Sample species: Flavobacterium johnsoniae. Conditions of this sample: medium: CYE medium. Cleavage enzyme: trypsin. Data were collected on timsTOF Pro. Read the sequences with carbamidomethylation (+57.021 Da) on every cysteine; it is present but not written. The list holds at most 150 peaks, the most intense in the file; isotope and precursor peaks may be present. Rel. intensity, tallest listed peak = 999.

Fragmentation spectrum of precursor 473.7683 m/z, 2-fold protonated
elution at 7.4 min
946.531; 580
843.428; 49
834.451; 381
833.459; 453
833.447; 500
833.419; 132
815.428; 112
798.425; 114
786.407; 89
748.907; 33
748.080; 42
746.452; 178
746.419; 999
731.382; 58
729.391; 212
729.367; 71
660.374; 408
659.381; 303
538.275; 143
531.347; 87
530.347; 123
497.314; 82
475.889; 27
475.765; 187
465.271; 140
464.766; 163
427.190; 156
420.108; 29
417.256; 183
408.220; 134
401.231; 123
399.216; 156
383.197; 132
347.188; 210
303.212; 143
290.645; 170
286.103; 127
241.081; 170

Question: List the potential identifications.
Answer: LSSEINKR 99%

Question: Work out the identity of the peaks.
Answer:
- 303.212: y2 +KR
- 417.256: y3 +N
- 530.347: y4 +I
- 659.381: y5 +E
- 746.419: y6 +S
- 833.447: y7 +S
- 729.391: y6-17
- 815.428: y7-18
- 408.220: y7-18^2
- 464.766: prec-18^2
- 946.531: prec
- 465.271: prec-18^2 iso1
- 531.347: y4 iso1
- 834.451: y7 iso1

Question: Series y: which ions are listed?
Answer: y2, y3, y4, y5, y6 and y7.

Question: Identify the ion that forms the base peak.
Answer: The peak at m/z 746.419 is the ion y6, which here means the last 6 residues (SEINKR), charge 1+.

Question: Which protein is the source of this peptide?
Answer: ATP-binding cassette, subfamily B (SAMN05444388_10661, A0A1M5PVC2), residues 191 to 198 (shared; other genes: 1).